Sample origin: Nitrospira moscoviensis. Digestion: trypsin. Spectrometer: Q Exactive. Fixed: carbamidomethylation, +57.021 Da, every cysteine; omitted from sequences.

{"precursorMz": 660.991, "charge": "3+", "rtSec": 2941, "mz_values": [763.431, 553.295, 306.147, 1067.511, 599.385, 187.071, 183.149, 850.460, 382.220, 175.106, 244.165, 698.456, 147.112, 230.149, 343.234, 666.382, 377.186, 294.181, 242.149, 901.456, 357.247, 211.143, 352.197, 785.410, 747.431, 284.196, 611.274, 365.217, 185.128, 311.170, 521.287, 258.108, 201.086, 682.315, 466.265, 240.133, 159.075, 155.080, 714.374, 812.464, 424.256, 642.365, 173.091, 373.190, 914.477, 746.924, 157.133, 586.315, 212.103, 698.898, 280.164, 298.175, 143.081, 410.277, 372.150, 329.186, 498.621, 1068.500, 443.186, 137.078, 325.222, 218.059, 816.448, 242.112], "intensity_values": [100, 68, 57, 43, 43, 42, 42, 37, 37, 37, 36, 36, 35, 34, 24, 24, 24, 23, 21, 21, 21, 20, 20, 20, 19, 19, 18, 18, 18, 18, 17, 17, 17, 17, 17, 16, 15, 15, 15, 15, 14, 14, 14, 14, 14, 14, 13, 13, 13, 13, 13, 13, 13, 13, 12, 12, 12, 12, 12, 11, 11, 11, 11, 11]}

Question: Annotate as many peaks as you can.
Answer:
147.112 y1
230.149 b2
258.108 int(AEG)
280.164 int(SPI-H2O)
294.181 y2
298.175 int(SPI)
325.222 b3-H2O
343.234 b3
365.217 y3
372.150 int(N[Deamidated]GAQ)
382.220 y7²⁺
466.265 y4
553.295 y5
586.315 b6
666.382 y6
714.374 b7
763.431 y7
785.410 b8
850.460 y8
1067.511 y10

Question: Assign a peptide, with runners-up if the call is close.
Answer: TKIN[Deamidated]GAQAEGCSPISTAFK
Confidence: 0.95
Other contenders: none

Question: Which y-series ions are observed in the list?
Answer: y1, y2, y3, y4, y5, y6, y7, y8 and y10.

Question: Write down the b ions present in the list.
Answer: b2, b3, b6, b7 and b8.

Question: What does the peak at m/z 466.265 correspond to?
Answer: The m/z 466.265 peak is y4, meaning the last 4 residues (TAFK), charge 1+.